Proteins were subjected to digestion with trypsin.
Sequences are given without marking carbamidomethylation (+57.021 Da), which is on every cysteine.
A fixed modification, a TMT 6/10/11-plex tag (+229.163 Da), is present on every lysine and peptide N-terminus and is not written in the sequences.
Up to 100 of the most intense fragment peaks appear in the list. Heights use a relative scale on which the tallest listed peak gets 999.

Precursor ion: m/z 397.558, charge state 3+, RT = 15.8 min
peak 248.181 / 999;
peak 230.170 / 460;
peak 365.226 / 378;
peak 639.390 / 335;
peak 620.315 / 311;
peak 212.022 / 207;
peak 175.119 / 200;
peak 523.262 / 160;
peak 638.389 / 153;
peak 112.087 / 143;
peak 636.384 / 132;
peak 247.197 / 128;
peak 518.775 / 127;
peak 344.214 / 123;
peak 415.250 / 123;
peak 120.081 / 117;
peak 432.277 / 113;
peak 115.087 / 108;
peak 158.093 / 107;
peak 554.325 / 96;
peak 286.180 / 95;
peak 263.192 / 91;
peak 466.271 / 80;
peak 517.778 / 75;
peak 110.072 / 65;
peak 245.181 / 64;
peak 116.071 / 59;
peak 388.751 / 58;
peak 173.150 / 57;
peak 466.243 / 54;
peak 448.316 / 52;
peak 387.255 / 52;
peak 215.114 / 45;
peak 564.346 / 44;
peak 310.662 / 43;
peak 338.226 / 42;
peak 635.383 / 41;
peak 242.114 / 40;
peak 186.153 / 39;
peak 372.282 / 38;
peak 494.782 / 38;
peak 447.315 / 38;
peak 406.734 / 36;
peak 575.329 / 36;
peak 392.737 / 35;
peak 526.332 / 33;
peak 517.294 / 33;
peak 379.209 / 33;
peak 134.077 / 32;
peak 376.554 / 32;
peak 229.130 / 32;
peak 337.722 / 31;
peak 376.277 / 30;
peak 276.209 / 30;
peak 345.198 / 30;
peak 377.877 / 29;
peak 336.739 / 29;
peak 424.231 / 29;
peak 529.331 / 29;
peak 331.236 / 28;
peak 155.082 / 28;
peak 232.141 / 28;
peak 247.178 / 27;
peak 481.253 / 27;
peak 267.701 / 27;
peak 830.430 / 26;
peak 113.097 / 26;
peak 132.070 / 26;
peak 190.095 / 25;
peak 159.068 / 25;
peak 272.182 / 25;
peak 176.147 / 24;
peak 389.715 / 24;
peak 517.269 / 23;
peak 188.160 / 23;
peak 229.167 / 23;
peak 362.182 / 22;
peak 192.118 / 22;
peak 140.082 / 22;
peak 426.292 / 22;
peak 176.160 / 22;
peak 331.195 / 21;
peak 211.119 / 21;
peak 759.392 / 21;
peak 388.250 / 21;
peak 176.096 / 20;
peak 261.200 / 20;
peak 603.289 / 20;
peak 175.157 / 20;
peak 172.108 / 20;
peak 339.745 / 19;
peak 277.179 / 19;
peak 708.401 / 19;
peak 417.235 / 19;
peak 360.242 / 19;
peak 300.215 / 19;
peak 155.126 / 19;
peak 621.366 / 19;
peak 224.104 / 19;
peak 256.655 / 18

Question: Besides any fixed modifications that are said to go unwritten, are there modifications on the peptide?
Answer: No, none.

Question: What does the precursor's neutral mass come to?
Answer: Multiplying (m/z − 1.00728) by 3 gives a neutral mass of 1189.652 Da.

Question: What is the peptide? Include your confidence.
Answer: NARPGSFGR
Match confidence: firm

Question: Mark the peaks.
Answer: [(175.12, "y1+"), (232.14, "y2+"), (379.21, "y3+"), (466.24, "y4+"), (523.26, "y5+"), (620.32, "y6+"), (310.66, "y6++"), (424.23, "y8++"), (344.21, "b1+"), (415.25, "b2+"), (286.18, "b3++"), (406.73, "b6++"), (158.09, "y1-NH3+"), (215.11, "y2-NH3+"), (362.18, "y3-NH3+"), (603.29, "y6-NH3+"), (759.39, "y7-NH3+"), (830.43, "y8-NH3+"), (554.33, "b3-NH3+"), (708.40, "b5-NH3+"), (387.26, "a2+"), (224.10, "int(PGS-H2O)"), (242.11, "int(PGS)"), (112.09, "imm. R-NH3"), (120.08, "imm. F"), (230.17, "whole tag")]

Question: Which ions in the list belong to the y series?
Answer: y1, y2, y3, y4, y5, y6 and y8.

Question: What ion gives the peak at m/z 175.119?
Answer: The ion y1+ accounts for m/z 175.119: the last residue (R), charge 1+.

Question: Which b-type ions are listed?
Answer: b1, b2, b3 and b6.

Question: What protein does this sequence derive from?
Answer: Twitching motility protein (Synpcc7942_2070, Q31LG9), residues 275 to 283; it is shared, with other genes numbering 1.